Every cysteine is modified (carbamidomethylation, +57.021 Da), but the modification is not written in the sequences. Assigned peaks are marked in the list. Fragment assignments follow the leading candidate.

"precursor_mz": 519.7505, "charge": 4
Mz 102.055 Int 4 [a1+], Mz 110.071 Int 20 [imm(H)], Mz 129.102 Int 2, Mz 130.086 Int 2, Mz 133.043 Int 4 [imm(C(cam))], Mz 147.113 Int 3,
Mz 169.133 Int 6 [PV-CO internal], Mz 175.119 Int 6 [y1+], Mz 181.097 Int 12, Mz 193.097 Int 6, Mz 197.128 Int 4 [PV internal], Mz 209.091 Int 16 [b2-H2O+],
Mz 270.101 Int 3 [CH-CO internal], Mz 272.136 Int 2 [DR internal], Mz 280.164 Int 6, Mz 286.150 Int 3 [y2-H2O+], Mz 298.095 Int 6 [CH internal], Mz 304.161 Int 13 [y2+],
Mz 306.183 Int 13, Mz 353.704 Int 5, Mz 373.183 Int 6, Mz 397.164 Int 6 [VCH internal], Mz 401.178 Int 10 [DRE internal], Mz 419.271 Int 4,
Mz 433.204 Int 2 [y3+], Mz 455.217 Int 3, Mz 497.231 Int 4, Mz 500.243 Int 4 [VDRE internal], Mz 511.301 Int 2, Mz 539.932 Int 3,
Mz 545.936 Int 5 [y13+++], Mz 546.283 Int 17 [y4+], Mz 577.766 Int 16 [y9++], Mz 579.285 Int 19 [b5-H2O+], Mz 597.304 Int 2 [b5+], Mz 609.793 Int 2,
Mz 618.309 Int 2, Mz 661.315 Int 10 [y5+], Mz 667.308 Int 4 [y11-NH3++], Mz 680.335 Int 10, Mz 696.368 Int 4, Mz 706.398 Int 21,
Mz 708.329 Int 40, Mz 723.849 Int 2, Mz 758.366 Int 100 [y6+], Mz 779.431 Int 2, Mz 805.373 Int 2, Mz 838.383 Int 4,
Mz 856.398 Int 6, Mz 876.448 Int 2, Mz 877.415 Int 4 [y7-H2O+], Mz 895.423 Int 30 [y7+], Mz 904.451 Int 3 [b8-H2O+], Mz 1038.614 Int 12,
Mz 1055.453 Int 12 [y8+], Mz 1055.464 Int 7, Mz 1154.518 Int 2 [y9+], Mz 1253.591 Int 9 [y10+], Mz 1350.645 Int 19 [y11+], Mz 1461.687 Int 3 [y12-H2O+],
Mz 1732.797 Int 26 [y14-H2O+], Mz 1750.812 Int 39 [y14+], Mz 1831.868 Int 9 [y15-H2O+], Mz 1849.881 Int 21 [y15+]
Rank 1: EPVDREPVVCHPDLEER (99%)
Mods: only the fixed ones; Molecular formula: C87H138N26O31S; Calculated mass: 2074.9742 Da; Precursor error: -0.6 ppm; Bonds covered: 15 of 16; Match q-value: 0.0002; Precursor neutral mass: 2074.973 Da

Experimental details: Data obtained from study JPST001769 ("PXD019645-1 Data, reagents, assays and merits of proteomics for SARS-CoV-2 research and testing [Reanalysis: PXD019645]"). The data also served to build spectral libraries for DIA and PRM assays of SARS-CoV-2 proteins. Cleaved with trypsin. Instrument | Orbitrap Fusion Lumos.